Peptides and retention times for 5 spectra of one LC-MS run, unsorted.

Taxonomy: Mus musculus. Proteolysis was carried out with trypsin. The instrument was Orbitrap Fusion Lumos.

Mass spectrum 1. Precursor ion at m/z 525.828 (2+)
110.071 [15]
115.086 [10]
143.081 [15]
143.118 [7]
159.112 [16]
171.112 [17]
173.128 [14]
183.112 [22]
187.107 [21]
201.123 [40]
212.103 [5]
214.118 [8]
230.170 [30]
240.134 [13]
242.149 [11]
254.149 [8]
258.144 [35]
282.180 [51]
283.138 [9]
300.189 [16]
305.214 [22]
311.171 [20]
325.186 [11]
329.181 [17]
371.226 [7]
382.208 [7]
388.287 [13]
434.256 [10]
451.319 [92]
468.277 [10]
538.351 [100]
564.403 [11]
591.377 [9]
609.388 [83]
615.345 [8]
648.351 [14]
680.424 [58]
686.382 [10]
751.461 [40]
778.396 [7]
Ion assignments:
* 451.319 = y1 +K(tmtpro)
* 538.351 = y2 +S
* 609.388 = y3 +A
* 680.424 = y4 +A
* 751.461 = y5 +A
* 201.123 = b2 +IS
* 300.189 = b3 +V
* 371.226 = b4 +A
* 591.377 = y3-18
* 183.112 = b2-18
* 282.180 = b3-18
* 173.128 = a2
* 115.086 = int. AA-28
* 143.081 = int. AA
* 143.118 = int. VA-28
* 159.112 = int. SV-28
* 171.112 = int. VA
* 187.107 = int. SV
* 214.118 = int. AAA
* 240.134 = int. SVA-18
* 242.149 = int. VAA
* 258.144 = int. SVA
* 329.181 = int. SVAA
* 305.214 = intact tag
Candidate: ISVAAASK(tmtpro) 0.99
Recorded at 43.2 min

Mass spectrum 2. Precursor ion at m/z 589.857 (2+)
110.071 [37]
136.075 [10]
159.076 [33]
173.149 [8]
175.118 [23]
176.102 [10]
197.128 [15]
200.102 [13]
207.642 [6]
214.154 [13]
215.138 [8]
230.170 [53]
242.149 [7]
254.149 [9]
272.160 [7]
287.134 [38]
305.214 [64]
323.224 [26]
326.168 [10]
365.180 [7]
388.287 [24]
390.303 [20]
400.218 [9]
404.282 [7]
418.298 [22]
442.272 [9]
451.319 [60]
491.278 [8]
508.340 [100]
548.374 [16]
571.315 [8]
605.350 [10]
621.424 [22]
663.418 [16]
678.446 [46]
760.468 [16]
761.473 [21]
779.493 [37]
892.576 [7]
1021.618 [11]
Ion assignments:
* 451.319 = y1 +K(tmtpro)
* 508.340 = y2 +G
* 621.424 = y3 +L
* 678.446 = y4 +G
* 779.493 = y5 +T
* 892.576 = y6 +L
* 159.076 = b2 +SA
* 287.134 = b3 +Q
* 400.218 = b4 +L
* 197.128 = int. LT-18
* 200.102 = int. AQ
* 214.154 = int. QL-28
* 215.138 = int. LT
* 242.149 = int. QL
* 254.149 = int. LTG-18
* 272.160 = int. LTG
* 305.214 = intact tag
Candidate: SAQLTGLGK(tmtpro) 0.99
Recorded at 56.1 min

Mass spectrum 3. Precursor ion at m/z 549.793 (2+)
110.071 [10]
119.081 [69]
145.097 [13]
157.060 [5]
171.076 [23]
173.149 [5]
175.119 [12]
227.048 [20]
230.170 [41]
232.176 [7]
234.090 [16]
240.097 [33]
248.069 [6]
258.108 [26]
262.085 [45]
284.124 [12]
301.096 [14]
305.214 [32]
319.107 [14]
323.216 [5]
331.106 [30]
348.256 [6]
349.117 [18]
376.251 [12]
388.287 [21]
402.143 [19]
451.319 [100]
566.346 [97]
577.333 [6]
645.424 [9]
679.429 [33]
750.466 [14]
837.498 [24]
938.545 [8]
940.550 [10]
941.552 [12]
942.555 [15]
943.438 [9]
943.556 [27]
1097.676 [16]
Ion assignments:
* 451.319 = y1 +K(tmtpro)
* 566.346 = y2 +D
* 679.429 = y3 +I
* 750.466 = y4 +A
* 837.498 = y5 +S
* 262.085 = b2 +TC(cam)
* 349.117 = b3 +S
* 331.106 = b3-18
* 402.143 = b4-18
* 234.090 = a2
* 248.069 = int. C(cam)S
* 301.096 = int. C(cam)SA-18
* 319.107 = int. C(cam)SA
* 305.214 = intact tag
Candidate: TC(cam)SAIDK(tmtpro) 0.99
Recorded at 35.3 min

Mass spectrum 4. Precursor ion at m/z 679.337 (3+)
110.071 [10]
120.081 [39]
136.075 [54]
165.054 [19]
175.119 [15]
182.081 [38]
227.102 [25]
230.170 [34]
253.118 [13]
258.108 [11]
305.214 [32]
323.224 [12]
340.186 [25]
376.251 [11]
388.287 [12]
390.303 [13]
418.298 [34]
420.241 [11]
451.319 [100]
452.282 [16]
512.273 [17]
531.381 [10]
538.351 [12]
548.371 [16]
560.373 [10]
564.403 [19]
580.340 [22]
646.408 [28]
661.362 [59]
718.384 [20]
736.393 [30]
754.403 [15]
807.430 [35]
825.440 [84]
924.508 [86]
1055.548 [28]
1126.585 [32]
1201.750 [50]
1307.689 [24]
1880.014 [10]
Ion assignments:
* 182.081 = y1 +Y
* 253.118 = y2 +A
* 452.282 = b1 +(tmtpro)-F
* 580.340 = b2 +Q
* 754.403 = b4 +SS
* 825.440 = b5 +A
* 924.508 = b6 +V
* 1055.548 = b7 +M
* 1126.585 = b8 +A
* 736.393 = b4-18
* 807.430 = b5-18
* 258.108 = int. QE
* 120.081 = F immonium
* 136.075 = Y immonium
* 305.214 = intact tag
Candidate: (tmtpro)-FQSSAVMALQEASEAY 0.99
Recorded at 113.5 min

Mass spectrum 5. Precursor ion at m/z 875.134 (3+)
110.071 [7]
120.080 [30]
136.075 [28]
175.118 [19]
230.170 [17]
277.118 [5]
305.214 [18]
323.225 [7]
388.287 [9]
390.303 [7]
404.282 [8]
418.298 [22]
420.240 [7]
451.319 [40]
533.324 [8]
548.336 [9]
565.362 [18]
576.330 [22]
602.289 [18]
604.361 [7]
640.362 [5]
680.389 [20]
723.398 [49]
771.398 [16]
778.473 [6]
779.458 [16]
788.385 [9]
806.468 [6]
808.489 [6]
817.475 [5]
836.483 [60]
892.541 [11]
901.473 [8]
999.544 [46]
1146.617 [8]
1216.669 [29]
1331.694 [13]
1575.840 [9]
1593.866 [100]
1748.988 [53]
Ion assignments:
* 451.319 = y1 +K(tmtpro)
* 565.362 = y2 +N
* 680.389 = y3 +N(deam)
* 779.458 = y4 +V
* 892.541 = y5 +I
* 420.240 = b1 +(tmtpro)-D
* 576.330 = b3 +GV
* 723.398 = b4 +F
* 836.483 = b5 +L
* 999.544 = b6 +Y
* 1146.617 = b7 +F
* 548.336 = a3
* 808.489 = a5
* 277.118 = int. FE
* 120.080 = F immonium
* 136.075 = Y immonium
* 305.214 = intact tag
Candidate: (tmtpro)-DGVFLYFEDNAGVIVN(deam)NK(tmtpro) 0.98
Recorded at 121.3 min